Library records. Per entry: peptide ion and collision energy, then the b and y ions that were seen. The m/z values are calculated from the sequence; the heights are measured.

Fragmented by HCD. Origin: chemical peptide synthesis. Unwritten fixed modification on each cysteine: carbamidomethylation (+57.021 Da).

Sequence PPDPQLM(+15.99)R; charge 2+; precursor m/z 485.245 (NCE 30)
175.119 26 y1+
195.113 10 b2+
310.140 68 b3+
330.679 43 y5++
388.192 11 y6++
435.238 10 y3+
436.718 93 y7++
563.297 11 y4+
660.350 100 y5+
775.377 27 y6+
872.429 55 y7+

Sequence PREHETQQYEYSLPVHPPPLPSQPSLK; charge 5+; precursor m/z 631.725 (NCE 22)
147.113 2 y1+
222.644 3 y4++
260.197 1 y2+
336.162 1 b8+++
375.680 1 b6++
378.716 100 y7++
390.516 1 b9+++
433.530 8 b10+++
439.709 2 b7++
444.282 25 y4+
487.885 3 b11+++
503.739 19 b8++
516.895 7 b12+++
554.590 4 b13+++
572.340 6 y5+
580.837 5 y11++
585.270 15 b9++
619.680 2 y17+++
649.367 2 y12++
649.792 48 b10++
659.372 19 y6+
665.650 43 b16+++
698.001 48 b17+++
730.352 11 b18+++
731.323 20 b11++
747.427 44 y14++
756.425 80 y7+
762.703 2 b19+++
774.839 34 b12++
800.397 51 b20+++
831.381 14 b13++
847.485 9 y16++
929.017 5 y17++
997.971 8 b16++
1046.498 2 b17++
1160.667 3 y11+

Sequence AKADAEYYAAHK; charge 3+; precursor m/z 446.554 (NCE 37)
142.589 1 y2++
147.113 16 y1+
178.108 1 y3++
193.605 1 b4++
200.139 21 b2+
213.627 4 y4++
271.176 9 b3+
284.172 100 y2+
293.645 1 b6++
295.158 6 y5++
355.209 52 y3+
376.690 2 y6++
386.203 31 b4+
426.246 97 y4+
441.211 2 y7++
457.241 20 b5+
476.730 1 y8++
534.243 1 y9++
569.762 1 y10++
586.283 29 b6+
589.309 61 y5+
633.809 1 y11++
749.346 10 b7+
752.373 20 y6+
881.415 5 y7+
912.410 1 b8+
952.452 3 y8+
983.447 1 b9+
1067.479 1 y9+
1138.516 1 y10+

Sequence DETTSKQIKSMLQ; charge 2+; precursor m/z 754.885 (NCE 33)
147.076 100 y1+
245.077 47 b2+
260.160 39 y2+
346.124 15 b3+
447.172 3 b4+
478.233 5 y4+
516.272 1 b9++
531.802 2 y9++
534.204 3 b5+
559.788 15 b10++
582.326 4 y10++
606.328 21 y5+
625.308 7 b11++
632.850 9 y11++
662.299 5 b6+
681.850 7 b12++
697.371 6 y12++
719.412 9 y6+
790.358 18 b7+
847.471 9 y7+
903.442 16 b8+
975.566 9 y8+
1031.537 3 b9+
1062.598 7 y9+
1163.645 4 y10+
1249.609 4 b11+
1264.693 1 y11+
1362.693 4 b12+

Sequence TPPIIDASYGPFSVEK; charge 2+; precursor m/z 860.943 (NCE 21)
147.113 6 y1+
199.108 27 b2+
276.155 6 y2+
296.160 6 b3+
375.224 5 y3+
409.245 16 b4+
522.329 22 b5+
637.356 14 b6+
706.377 8 y6+
708.393 13 b7+
761.893 100 y14++
763.398 23 y7+
795.425 14 b8+
810.419 83 y15++
926.462 23 y8+
958.488 11 b9+
1013.494 24 y9+
1084.531 24 y10+
1199.558 32 y11+
1312.642 26 y12+
1425.726 6 y13+
1445.731 4 b14+
1522.779 70 y14+
1574.774 6 b15+

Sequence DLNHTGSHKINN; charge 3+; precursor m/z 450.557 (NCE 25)
133.061 24 y1+
229.118 29 b2+
247.104 7 y2+
313.174 15 y5++
356.690 6 y6++
435.725 20 y8++
488.283 6 y4+
495.741 23 b9++
504.254 25 y9++
552.283 30 b10++
561.276 100 y10++
609.305 34 b11++
625.342 8 y5+
870.443 10 y8+

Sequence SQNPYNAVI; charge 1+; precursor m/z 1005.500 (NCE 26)
216.098 14 b2+
330.141 14 b3+
590.257 15 b5+
676.366 84 y6+
704.300 25 b6+
775.337 99 b7+
790.409 22 y7+
874.405 100 b8+

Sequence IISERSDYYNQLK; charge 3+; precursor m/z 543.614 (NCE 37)
147.113 50 y1+
227.175 19 b2+
260.197 36 y2+
333.184 1 y5++
388.255 6 y3+
502.298 13 y4+
593.796 5 y9++
621.293 1 b10++
658.318 4 y10++
665.362 9 y5+
685.323 3 b11++
701.833 100 y11++
741.865 1 b12++
758.376 32 y12++
801.410 5 b7+
828.425 8 y6+
943.452 2 y7+
964.473 1 b8+
1030.484 4 y8+
1369.638 3 b11+